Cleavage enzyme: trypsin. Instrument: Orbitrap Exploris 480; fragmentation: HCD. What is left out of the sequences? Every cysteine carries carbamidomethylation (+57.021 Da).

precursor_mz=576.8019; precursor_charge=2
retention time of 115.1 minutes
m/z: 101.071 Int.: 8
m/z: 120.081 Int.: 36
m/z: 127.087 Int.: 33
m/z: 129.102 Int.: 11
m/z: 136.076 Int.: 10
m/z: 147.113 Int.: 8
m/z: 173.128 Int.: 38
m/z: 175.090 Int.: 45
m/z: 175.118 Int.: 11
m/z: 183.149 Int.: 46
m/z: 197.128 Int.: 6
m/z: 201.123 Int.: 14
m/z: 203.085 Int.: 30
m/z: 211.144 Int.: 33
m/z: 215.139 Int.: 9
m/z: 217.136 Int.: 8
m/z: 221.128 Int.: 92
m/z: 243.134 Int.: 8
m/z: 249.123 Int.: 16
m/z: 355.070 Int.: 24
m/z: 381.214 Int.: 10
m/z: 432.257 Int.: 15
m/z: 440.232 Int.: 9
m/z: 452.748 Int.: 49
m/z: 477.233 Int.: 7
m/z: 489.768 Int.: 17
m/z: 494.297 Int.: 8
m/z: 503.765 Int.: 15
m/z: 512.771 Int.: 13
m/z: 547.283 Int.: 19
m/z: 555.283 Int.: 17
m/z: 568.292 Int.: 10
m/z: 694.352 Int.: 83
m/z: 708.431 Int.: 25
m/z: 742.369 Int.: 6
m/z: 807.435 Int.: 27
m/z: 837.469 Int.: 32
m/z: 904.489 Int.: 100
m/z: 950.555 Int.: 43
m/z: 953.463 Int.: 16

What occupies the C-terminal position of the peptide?
Arginine, i.e. R.

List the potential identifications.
{"TFPLFDLSGR": "probable"}

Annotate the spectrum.
175.118,y1
432.257,y4
547.283,y5
694.352,y6
807.435,y7
904.489,y8
452.748,y8^2
249.123,b2
221.128,a2
568.292,precursor-NH3^2
173.128,internal LS-CO
183.149,internal PL-CO
201.123,internal LS
211.144,internal PL
120.081,imm F

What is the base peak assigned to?
The ion observed at m/z 904.489 is y8. It represents the last 8 residues (PLFDLSGR), charge 1+.

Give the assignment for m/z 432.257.
Ion: y4. m/z: 432.257. Corresponds to the last 4 residues (LSGR), charge 1+.

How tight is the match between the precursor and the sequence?
The calculated m/z is 576.8060, so the error is -7.2 ppm.